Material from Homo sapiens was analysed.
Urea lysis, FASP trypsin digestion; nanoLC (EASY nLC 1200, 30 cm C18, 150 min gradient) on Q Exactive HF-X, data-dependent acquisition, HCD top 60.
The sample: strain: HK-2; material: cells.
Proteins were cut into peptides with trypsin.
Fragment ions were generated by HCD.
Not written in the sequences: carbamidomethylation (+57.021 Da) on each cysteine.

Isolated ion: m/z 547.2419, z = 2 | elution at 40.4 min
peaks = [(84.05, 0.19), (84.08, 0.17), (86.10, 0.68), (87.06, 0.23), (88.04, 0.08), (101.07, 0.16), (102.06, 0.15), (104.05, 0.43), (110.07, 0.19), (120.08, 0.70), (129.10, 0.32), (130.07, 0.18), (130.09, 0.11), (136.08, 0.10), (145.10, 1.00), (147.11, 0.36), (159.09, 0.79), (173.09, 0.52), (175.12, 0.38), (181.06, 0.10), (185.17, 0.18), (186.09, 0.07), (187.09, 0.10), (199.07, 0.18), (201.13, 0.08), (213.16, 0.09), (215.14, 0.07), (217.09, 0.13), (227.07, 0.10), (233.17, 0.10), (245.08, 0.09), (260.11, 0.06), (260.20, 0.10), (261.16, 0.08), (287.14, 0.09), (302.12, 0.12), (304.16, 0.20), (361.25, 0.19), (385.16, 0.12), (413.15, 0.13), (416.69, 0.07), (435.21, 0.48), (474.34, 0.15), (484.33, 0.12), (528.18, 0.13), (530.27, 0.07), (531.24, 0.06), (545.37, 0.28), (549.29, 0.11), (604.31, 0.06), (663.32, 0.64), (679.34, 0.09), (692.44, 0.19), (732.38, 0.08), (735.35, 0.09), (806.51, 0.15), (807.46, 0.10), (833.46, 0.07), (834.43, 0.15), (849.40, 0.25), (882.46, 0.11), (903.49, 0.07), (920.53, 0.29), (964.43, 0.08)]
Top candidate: EDWDLMER, 99%
Calculated mass: 1092.4546 Da
Precursor mass error: +13.4 ppm
Explained intensity: 40%
Backbone bonds with an ion: 6 of 7
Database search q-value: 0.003
Precursor neutral mass: 1092.469 Da
Specificity: one end was not made by the enzyme
Stretches of unproven order: D4-L5
What each peak is: y(1) +R = 175.12, y(2) +E = 304.16, y(3) +M = 435.21, y(5) +DL = 663.32, y(6) +W = 849.40, y(7) +D = 964.43, b(2) +ED = 245.08, y(2)-NH3 = 287.14, y(4)-H2O = 530.27, y(6)-NH3(2+) = 416.69, b(2)-H2O = 227.07, b(3)-H2O = 413.15, b(4)-H2O = 528.18, a(1) = 102.06, a(2) = 217.09, E-H2O immonium = 84.05, L/I immonium = 86.10, D immonium = 88.04, M immonium = 104.05, W immonium = 159.09